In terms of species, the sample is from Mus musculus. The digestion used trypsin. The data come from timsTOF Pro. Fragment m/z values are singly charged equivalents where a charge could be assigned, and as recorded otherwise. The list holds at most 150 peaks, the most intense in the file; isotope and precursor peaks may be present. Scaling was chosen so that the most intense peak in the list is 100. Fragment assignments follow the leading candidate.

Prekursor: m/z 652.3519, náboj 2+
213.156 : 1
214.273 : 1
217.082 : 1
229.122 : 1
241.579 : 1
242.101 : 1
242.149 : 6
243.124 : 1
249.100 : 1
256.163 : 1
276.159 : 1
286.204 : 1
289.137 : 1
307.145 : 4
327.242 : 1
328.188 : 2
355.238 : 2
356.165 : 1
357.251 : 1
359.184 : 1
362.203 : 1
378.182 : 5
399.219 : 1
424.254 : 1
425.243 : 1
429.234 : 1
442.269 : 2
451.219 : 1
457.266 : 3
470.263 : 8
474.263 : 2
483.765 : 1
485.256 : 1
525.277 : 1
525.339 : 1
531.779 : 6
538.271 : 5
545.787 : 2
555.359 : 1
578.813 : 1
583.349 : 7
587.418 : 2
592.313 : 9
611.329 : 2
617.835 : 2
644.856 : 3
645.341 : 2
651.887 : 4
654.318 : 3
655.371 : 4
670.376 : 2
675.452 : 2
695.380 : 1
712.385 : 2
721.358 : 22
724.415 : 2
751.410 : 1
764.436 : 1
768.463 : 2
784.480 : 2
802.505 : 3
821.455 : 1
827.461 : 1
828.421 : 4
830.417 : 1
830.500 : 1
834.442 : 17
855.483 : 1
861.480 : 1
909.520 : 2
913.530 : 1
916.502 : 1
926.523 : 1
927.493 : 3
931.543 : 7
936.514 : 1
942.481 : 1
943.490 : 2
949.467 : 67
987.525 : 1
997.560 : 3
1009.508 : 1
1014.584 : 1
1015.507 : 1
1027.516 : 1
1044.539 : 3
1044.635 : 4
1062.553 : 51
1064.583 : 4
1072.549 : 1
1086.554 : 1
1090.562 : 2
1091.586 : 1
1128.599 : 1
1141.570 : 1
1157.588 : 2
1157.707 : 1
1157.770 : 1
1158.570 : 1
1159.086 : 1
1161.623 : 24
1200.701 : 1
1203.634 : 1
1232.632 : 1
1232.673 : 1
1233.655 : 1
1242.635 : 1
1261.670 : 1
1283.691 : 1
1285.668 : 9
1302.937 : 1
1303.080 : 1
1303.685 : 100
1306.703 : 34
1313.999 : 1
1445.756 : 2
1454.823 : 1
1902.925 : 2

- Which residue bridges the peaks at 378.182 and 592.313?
  The match is lysine (K) with hydroxyisobutyrylation: gap 214.131, residue mass 214.132.

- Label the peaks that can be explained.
  b3 = 242.149 | y2 = 307.145 | a4 = 327.242 | internal VLD = 328.188 | b4 = 355.238 | y3 = 378.182 | a5 = 442.269 | internal LEK[+86.0368] = 457.266 | b5 = 470.263 | y8++ = 531.779 | b6 = 583.349 | y4 = 592.313 | b7 = 712.385 | y5 = 721.358 | y6 = 834.442 | b8 = 926.523 | y7 = 949.467 | b9 = 997.560 | y8-H2O = 1044.539 | y8 = 1062.553 | b10 = 1157.588 | y9 = 1161.623 | y10 = 1232.673

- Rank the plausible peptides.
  {"AAVLDLEK[+86.0368]AC[+57.0215]K": "90%"}

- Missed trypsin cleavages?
  Missed cleavages: none.